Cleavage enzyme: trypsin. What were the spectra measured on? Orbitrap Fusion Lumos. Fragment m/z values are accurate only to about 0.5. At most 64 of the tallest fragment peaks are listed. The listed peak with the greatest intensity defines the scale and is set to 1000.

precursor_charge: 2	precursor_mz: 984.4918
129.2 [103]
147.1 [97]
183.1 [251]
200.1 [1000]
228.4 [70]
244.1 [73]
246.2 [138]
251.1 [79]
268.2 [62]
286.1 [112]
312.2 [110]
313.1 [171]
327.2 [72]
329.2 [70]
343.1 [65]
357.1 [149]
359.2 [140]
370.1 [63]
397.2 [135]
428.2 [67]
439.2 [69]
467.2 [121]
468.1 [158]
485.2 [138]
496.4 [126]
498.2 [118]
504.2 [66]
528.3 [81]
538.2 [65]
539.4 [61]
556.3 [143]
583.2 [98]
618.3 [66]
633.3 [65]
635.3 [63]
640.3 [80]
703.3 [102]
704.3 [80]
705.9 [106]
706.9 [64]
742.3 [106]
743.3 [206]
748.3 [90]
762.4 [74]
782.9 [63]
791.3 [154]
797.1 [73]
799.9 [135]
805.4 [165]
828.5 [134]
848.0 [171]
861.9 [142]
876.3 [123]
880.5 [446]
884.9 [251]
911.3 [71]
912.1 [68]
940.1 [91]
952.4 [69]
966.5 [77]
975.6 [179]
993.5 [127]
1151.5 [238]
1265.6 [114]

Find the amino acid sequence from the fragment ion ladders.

From precursor m/z 984.4918 and charge 2+, the neutral mass comes to 1966.969 Da.

The y-ion series, read from the C-terminus, with a start of 19.018 (water plus a proton):
y1 147.1: +128.1 = K/Q
y2 246.2: +99.1 = V
y3 359.2: +113.0 = L/I
y4 496.4: +137.2 = H
y5 583.2: +86.8 = S
y6 743.3: +160.1 = C(+57.02)
y7 880.5: +137.2 = H
y8 993.5: +113.0 = L/I
y10 1151.5: +158.0 = a gap (could be A + S, or G + T, in either order)
y11 1265.6: +114.1 = N
MH+ - last y ion: 702.4 = unidentified residues

The b-ion series, read from the N-terminus, with a start of 1.007 (one proton):
b2 200.1: +199.1 = a gap (could be A + K/Q, in either order)
b3 313.1: +113.0 = L/I
b4 370.1: +57.0 = G
b5 485.2: +115.1 = D
b6 556.3: +71.1 = A
b7 703.3: +147.0 = F

The steps fix <199.1>LGDAFN<158.0>LHC[+57.0215]SHLV(K/Q), where a mass stands for residues that they leave open. Any L could be I.

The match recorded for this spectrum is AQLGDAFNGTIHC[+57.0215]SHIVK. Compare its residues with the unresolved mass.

199.1 = AQ (calculated 199.096)
158.0 = GT (calculated 158.069)
Total: 1966.968 Da calculated, 1966.969 Da from the precursor.

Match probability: 0.99
Annotated peaks:
- 200.1: b2
- 880.5: y7
- 183.1: b2-17
- 884.9: y16^2
- 1151.5: y10
- 743.3: y6
- 313.1: b3
- 805.4: b15^2
- 468.1: b5-17
- 556.3: b6
- 861.9: b16^2
- 359.2: y3
- 485.2: b5
- 246.2: y2
- 799.9: y14^2
- 828.5: y15^2
- 993.5: y8
- 496.4: y4
- 467.2: b5-18
- 1265.6: y11
- 742.3: y13^2
- 129.2: y1-18
- 703.3: b7
- 583.2: y5
- 147.1: y1
- 940.1: y17-18^2
- 528.3: a6
- 538.2: b6-18
- 633.3: y11^2
- 370.1: b4